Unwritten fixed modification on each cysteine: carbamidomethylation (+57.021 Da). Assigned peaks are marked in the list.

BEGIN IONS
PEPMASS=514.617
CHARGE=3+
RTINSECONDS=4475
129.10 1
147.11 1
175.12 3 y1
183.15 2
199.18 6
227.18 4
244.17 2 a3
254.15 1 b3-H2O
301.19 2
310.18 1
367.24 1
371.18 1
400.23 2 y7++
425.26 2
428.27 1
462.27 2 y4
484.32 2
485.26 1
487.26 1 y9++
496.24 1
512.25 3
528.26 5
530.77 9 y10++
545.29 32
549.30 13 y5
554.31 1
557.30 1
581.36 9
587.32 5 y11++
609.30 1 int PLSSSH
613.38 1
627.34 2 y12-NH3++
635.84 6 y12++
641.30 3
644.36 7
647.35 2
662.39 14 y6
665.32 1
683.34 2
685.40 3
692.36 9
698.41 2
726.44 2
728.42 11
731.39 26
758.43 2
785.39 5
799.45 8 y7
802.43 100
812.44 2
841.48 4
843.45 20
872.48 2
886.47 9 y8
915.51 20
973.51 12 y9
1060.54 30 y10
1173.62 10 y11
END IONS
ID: SAIPLSSSHLSSSLR
Probability correct: 0.99
PTMs: none
Calculated monoisotopic mass: 1540.8209 Da
Bond coverage: 10 of 14
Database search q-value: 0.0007
Measured neutral mass: 1540.829 Da
Peptide ends: one end was not made by the enzyme

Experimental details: Species listed for the study: Homo sapiens and Toxoplasma gondii RH. Conditions of this sample: strain: RH AP2XII-1 mAID / AP2XI-2 mAID; material: infected human foreskin fibroblast cells; genotype: AP2XII-1 and AP2XI-2 conditional double knockdown (auxin-inducible degron); treatment: indole-3-acetic acid (AP2 depletion); time: 48 h; medium: DMEM with 10% fetal bovine serum. The protease here was trypsin. Which instrument? Q Exactive HF.